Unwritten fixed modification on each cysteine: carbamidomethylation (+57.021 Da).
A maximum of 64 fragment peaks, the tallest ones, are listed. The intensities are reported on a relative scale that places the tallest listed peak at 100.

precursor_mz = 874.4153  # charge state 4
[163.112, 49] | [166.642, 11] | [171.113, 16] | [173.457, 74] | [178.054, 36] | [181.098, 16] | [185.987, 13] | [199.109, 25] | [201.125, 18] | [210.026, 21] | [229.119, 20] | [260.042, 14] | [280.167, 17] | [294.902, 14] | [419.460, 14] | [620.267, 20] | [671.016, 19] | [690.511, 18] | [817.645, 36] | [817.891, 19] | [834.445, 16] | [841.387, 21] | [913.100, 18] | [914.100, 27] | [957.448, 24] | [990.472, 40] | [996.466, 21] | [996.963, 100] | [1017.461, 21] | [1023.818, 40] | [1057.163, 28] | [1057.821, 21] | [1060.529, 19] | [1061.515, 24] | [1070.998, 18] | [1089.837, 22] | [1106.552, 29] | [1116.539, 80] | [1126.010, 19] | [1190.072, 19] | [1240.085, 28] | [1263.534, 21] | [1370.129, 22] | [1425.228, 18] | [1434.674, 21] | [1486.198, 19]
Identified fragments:
mz,ion
841.387,y14^2+
996.963,y17^2+ +PDV
913.100,y23^3+
1434.674,y24^2+ +M
990.472,y25^3+ +T
1057.163,y27^3+ +TV
229.119,b2 +ID
1017.461,b9
1116.539,b10 +V
1190.072,b21^2+
201.125,a2
Interpretation: IDPTVTMMQVEEKPDVTYSDVGGCKEQIEK(cr)
Confidence: very low, 20%
Next best: IDPTVTMMQVEEKPDVTYSDVGGCK(cr)EQIEK (very low, 15%); anything else (medium, 65%)
Observed mass: 3493.632 Da

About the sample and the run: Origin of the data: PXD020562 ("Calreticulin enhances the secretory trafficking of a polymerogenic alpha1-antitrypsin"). The sample originates from Homo sapiens. The sample: strain: Huh7.5; material: hepatoma cells; treatment: transfected with eYFP-ATZ; extract: GFP-Trap pull-down of eYFP-ATZ. The proteins underwent trypsin digestion. Fragmentation | HCD.